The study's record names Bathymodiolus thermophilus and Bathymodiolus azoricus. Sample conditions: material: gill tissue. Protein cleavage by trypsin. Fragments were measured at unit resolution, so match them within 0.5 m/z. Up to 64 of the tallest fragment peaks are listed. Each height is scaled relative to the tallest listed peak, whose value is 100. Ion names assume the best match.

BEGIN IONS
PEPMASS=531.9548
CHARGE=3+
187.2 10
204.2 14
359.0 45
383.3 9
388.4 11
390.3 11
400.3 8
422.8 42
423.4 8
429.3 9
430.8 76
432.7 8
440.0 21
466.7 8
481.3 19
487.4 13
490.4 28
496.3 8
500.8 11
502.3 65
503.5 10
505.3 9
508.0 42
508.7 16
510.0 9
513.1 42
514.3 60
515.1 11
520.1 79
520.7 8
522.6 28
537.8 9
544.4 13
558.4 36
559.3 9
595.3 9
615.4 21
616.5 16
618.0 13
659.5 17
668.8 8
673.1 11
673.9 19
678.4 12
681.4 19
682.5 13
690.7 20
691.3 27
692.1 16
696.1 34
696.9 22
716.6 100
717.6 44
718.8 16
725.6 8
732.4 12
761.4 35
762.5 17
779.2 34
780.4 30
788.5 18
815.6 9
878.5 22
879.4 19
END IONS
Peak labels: 204.2 [y2], 388.4 [y4], 502.3 [y5], 615.4 [y6], 716.6 [y7], 359.0 [y7(2+)], 815.6 [y8], 690.7 [y13(2+)], 400.3 [b4], 678.4 [b6], 779.2 [b7], 390.3 [b7(2+)], 878.5 [b8], 440.0 [b8(2+)], 490.4 [b9(2+)], 696.1 [b13(2+)], 430.8 [b8-H2O(2+)], 187.2 [a2 or y2-NH3], 717.6 [y7 M+1]
Suggested sequence: LTQGDYTVTINLAGK - 0.99
PTMs: none; Elemental formula: C70H116N18O24; Calculated mass: 1592.8410 Da; Residues whose order the peaks leave open: L1-T2, Q3-G4, D5-Y6, L12-A13, G14-K15